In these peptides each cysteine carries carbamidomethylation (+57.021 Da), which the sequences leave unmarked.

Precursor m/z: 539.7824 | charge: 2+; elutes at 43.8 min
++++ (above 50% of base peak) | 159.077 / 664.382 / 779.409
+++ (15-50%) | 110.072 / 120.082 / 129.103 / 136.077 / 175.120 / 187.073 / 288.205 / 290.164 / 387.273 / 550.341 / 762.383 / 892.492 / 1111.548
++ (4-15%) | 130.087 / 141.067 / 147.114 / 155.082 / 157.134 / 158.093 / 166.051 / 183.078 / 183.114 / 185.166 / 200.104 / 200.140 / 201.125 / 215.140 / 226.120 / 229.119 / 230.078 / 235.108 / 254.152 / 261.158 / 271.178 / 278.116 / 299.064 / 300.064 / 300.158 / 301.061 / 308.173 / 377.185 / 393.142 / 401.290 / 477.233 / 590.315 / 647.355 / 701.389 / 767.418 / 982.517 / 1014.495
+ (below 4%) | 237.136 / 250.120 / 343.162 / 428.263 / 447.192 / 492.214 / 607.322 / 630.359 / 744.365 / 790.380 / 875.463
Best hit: DALDNYVIR
Confidence: 99%
Molecular formula: C47H75N13O16 | Precursor error: +4.4 ppm | Intensity explained: 63% | From protein: Propionyl-CoA carboxylase alpha chain, mitochondrial (PCCA, P05165) | Residues: 468-476 | Species: Homo sapiens | Measured neutral mass: 1077.550 Da | Residues the ladder does not order: D1-A2
What each peak is: 175.120 -> y1 | 288.205 -> y2 | 387.273 -> y3 | 550.341 -> y4 | 664.382 -> y5 | 779.409 -> y6 | 892.492 -> y7 | 187.073 -> b2 | 300.158 -> b3 | 158.093 -> y1-17 | 271.178 -> y2-17 | 647.355 -> y5-17 | 762.383 -> y6-17 | 875.463 -> y7-17 | 159.077 -> a2 | 201.125 -> int LD-28 | 229.119 -> int LD | 230.078 -> int DN | 250.120 -> int NY-28 | 278.116 -> int NY | 343.162 -> int LDN | 377.185 -> int NYV | 393.142 -> int DNY | 492.214 -> int DNYV | 136.077 -> imm. Y

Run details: The sample was taken from Homo sapiens. Spectra were acquired by HCD fragmentation.